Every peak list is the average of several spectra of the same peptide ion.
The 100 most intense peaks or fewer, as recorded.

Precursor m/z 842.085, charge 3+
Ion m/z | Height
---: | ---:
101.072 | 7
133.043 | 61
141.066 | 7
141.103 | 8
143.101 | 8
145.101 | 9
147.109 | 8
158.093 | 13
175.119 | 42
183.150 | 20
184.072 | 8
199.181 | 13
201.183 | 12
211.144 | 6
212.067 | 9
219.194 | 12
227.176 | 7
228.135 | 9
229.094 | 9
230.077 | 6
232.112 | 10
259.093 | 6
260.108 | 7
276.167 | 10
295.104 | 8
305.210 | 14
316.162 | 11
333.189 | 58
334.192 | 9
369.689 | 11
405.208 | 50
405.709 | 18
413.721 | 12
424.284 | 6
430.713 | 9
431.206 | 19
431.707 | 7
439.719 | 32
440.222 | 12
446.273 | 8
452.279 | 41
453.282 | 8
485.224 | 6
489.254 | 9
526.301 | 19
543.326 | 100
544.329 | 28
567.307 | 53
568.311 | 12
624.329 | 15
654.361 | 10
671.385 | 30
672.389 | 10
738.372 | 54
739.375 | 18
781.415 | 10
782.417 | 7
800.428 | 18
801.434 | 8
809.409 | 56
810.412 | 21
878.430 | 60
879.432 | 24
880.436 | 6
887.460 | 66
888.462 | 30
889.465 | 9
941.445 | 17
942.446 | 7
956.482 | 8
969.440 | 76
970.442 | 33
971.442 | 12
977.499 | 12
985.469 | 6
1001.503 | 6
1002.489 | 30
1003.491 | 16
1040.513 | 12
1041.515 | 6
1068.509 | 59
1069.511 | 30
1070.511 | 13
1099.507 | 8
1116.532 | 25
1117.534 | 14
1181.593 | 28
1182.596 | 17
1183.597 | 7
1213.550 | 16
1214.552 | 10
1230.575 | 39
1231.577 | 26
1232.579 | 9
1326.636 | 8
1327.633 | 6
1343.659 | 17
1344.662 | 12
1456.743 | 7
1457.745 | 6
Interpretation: (+304.21)-FDGNAC(+57.02)VLLNNN(+0.98)SEQPIGTR
Est. probability: 95%
Runners-up: (+304.21)-FDGNAC(+57.02)VLLNN(+0.98)NSEQPIGTR, probability 5%
Localization is not certain.
Modified residues: an iTRAQ 8-plex tag on the N-terminus, carbamidomethylation on C6 and deamidation on N12
Source protein: Large ribosomal subunit protein uL14 (rplN, P0ADY3)
Interpreted peaks (first sequence):
* 101.072 = immonium Q
* 133.043 = immonium C(cam)
* 158.093 = y1-NH3+
* 175.119 = y1+
* 183.150 = int(PI-CO)
* 199.181 = int(LL-CO)
* 211.144 = int(PI)
* 227.176 = int(LL)
* 228.135 = int(LN)
* 229.094 = int(NN)
* 230.077 = int(NN(+0.98))
* 232.112 = int(C(+57.02)V-CO)
* 260.108 = int(C(+57.02)V)
* 276.167 = y2+
* 305.210 = intact tag
* 316.162 = y3-NH3+
* 333.189 = y3+
* 334.192 = y3+ 13C
* 424.284 = a1+
* 446.273 = y4+
* 452.279 = b1+
* 453.282 = b1+ 13C
* 526.301 = y5-NH3+
* 543.326 = y5+
* 544.329 = y5+ 13C
* 567.307 = b2+
* 568.311 = b2+ 13C
* 624.329 = b3+
* 654.361 = y6-NH3+
* 671.385 = y6+
* 672.389 = y6+ 13C
* 738.372 = b4+
* 739.375 = b4+ 13C
* 781.415 = a5+
* 782.417 = a5+ 13C
* 800.428 = y7+
* 801.434 = y7+ 13C
* 809.409 = b5+
* 810.412 = b5+ 13C
* 887.460 = y8+
* 888.462 = y8+ 13C
* 889.465 = y8+ 13C2
* 941.445 = a6+
* 942.446 = a6+ 13C
* 969.440 = b6+
* 970.442 = b6+ 13C
* 971.442 = b6+ 13C2
* 985.469 = y9-NH3+
* 1002.489 = y9+
* 1003.491 = y9+ 13C
* 1040.513 = a7+
* 1041.515 = a7+ 13C
* 1068.509 = b7+
* 1069.511 = b7+ 13C
* 1070.511 = b7+ 13C2
* 1099.507 = y10-NH3+
* 1116.532 = y10+
* 1117.534 = y10+ 13C
* 1181.593 = b8+
* 1182.596 = b8+ 13C
* 1183.597 = b8+ 13C2
* 1213.550 = y11-NH3+
* 1214.552 = y11-NH3+ 13C
* 1230.575 = y11+
* 1231.577 = y11+ 13C
* 1232.579 = y11+ 13C2
* 1326.636 = y12-NH3+
* 1327.633 = y12-NH3+ 13C
* 1343.659 = y12+
* 1344.662 = y12+ 13C
* 1456.743 = y13+
* 1457.745 = y13+ 13C

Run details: This sample is of Escherichia coli origin. Fragmented by HCD.